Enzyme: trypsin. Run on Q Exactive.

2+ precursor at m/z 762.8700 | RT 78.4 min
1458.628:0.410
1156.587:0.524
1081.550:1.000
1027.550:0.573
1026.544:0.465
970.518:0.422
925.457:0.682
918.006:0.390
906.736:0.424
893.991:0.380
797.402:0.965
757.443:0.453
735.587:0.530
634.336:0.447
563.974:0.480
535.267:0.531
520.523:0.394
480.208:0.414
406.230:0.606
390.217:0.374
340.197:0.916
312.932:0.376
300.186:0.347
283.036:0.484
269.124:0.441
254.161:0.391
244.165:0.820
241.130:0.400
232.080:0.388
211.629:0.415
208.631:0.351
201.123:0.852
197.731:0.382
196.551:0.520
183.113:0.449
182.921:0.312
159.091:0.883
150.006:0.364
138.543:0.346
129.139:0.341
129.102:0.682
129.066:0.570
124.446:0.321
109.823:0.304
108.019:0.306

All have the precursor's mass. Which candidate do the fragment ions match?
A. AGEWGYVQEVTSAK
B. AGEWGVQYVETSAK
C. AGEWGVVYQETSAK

B, which is AGEWGVQYVETSAK.

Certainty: confident
Marked peaks: 406.230 -> y4+, 535.267 -> y5+, 634.336 -> y6+, 797.402 -> y7+, 925.457 -> y8+, 1081.550 -> y10+, 129.066 -> b2+, 129.102 -> y1-H2O+, 201.123 -> y2-NH3+, 159.091 -> imm(W)